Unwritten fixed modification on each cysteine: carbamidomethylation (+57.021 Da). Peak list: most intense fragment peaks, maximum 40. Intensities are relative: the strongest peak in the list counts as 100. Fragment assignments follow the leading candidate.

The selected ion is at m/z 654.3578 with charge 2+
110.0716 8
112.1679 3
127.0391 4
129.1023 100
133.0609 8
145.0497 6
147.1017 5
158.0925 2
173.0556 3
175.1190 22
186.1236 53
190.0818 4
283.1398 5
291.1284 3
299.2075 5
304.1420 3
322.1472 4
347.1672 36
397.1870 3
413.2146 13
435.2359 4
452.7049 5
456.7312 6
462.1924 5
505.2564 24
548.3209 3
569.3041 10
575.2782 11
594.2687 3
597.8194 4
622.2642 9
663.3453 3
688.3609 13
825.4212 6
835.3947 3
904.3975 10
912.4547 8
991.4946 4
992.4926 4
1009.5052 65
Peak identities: 175.1190 -> y(1), 347.1672 -> y(3), 462.1924 -> y(4), 575.2782 -> y(5), 688.3609 -> y(6), 825.4212 -> y(7), 413.2146 -> y(7)(2+), 912.4547 -> y(8), 456.7312 -> y(8)(2+), 1009.5052 -> y(9), 505.2564 -> y(9)(2+), 569.3041 -> y(10)(2+), 597.8194 -> y(11)(2+), 299.2075 -> b(3), 158.0925 -> y(1)-17, 991.4946 -> y(9)-18, 173.0556 -> internal-DG, 186.1236 -> internal-GK, 435.2359 -> internal-PSHL, 548.3209 -> internal-PSHLL, 663.3453 -> internal-PSHLLD, 110.0716 -> Imm-H, 992.4926 -> y(9)-18 13C
Hits:
#1 LGKPSHLLDGDR | 99%
PTMs: none
Elemental formula: C56H94N18O18
Calculated monoisotopic mass: 1306.6993 Da
Mass error: +1.3 ppm
Intensity explained: 63%
Backbone bonds with an ion: 10 of 11
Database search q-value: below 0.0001
Source protein: RIB72 protein (CHLRE_02g091700v5, Q8LKK4)
Order taken from the database: G10-D11

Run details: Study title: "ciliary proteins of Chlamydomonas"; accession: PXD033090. Source organism: Chlamydomonas reinhardtii. Sample conditions: strain: 21gr (CC-1690, mt+); genotype: wild type; material: cilia. The protein sample was treated with trypsin for digestion. Fragmentation by HCD; spectra measured on Q Exactive HF.